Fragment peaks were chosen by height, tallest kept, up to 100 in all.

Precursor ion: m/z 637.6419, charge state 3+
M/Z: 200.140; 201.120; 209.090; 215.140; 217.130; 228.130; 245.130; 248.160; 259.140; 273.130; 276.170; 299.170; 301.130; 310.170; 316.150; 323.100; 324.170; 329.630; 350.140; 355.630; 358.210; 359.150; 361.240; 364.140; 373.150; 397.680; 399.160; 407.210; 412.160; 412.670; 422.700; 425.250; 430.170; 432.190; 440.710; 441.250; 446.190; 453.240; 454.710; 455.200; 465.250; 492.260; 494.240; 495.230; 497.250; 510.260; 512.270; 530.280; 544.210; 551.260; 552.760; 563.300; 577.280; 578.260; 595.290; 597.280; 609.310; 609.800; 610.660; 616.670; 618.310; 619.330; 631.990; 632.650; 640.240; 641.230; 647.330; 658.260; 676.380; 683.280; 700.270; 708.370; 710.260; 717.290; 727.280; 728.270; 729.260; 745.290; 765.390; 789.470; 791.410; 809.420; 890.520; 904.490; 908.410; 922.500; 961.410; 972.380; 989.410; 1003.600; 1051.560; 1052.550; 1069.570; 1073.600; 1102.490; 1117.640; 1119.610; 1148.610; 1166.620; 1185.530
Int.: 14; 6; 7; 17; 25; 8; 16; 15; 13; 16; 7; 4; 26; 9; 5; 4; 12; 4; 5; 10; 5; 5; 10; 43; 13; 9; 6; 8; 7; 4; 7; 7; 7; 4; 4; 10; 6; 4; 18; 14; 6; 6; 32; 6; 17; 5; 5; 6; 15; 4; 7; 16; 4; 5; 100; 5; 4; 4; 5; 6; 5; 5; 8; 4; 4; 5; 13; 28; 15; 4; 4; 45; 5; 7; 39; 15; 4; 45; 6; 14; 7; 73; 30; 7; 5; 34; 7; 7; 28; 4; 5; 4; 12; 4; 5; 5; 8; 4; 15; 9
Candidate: HYENNSPFLTITSMTR
Chance of being right: 99%
Also possible: none
Modified residues: none
Elemental formula: C83H127N23O27S
Bond coverage: 13 of 15
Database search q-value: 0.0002
Protein match: Dolichyl-diphosphooligosaccharide--protein glycosyltransferase subunit 1 (Rpn1, P07153)
Location: 215-230
Organism: Rattus norvegicus
Termini: one end was not made by the enzyme
Fragment ions:
internal-LT 215.14
internal-PF 245.13
y2-NH3 259.14
a2 273.13
y2 276.17
b2 301.13
b5 2+ 329.63
internal-PFL 358.21
b6-H2O 2+ 364.14
b6 2+ 373.15
y3 407.21
b3-H2O 412.16
b7-H2O 2+ 412.67
b3 430.17
y8-NH3 2+ 453.24
y4 494.24
b4 544.21
y5-H2O 577.28
y5-NH3 578.26
y5 595.29
b5-H2O 640.24
b5-NH3 641.23
b5 658.26
y6 708.37
a6 717.29
b6-H2O 727.28
b6-NH3 728.27
b6 745.29
y7-H2O 791.41
y7 809.42
y8-H2O 904.49
y8 922.50
a8 961.41
b8-NH3 972.38
b8 989.41
y9-H2O 1051.56
y9-NH3 1052.55
y9 1069.57
b9 1102.49
y10-H2O 1148.61
y10 1166.62
b10-H2O 1185.53

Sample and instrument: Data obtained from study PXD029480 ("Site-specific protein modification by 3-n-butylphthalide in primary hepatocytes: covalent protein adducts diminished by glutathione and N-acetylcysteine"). The specimen is from Rattus norvegicus. The proteins underwent trypsin digestion. The spectra were recorded on Q Exactive HF-X.